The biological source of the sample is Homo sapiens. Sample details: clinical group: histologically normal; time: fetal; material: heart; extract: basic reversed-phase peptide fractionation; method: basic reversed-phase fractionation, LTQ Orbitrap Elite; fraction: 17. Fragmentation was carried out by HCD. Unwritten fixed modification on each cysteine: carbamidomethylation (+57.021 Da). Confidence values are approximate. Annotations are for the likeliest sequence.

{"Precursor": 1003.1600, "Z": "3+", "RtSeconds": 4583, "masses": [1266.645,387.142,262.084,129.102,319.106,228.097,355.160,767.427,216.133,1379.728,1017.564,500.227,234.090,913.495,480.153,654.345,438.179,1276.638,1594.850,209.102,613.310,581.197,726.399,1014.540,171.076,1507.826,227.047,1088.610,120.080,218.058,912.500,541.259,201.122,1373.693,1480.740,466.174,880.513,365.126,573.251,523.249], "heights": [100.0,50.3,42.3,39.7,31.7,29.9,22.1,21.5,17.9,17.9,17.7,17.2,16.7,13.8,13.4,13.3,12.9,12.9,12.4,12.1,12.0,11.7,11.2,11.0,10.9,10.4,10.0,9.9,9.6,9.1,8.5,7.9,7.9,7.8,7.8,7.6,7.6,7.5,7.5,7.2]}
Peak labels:
- 120.08: Imm-F
- 201.12: internal-IS
- 209.10: internal-HA
- 216.13: internal-SK
- 218.06: internal-CG
- 234.09: a2
- 262.08: b2
- 319.11: b3
- 355.16: internal-PEQ
- 365.13: internal-CGF
- 387.14: y3
- 438.18: a4
- 466.17: b4
- 480.15: internal-CGFD
- 500.23: y4
- 541.26: internal-PEQSV
- 581.20: b5
- 613.31: y5
- 654.35: internal-PEQSVL
- 726.40: y6
- 912.50: y8
- 1266.65: y11
- 1373.69: y25^2+
- 1379.73: y12
- 1507.83: y13
- 1594.85: y14
Peptide call: TCGFDFTGAVEDISKIPEQSVLLLHAC (0.99)
Modifications: only the fixed ones
Chemical formula: C132H207N33O43S2
Precursor mass error: +3.8 ppm
Stretches of unproven order: T1-C2, F6-I13, P17-Q19, S20-V21, H25-C27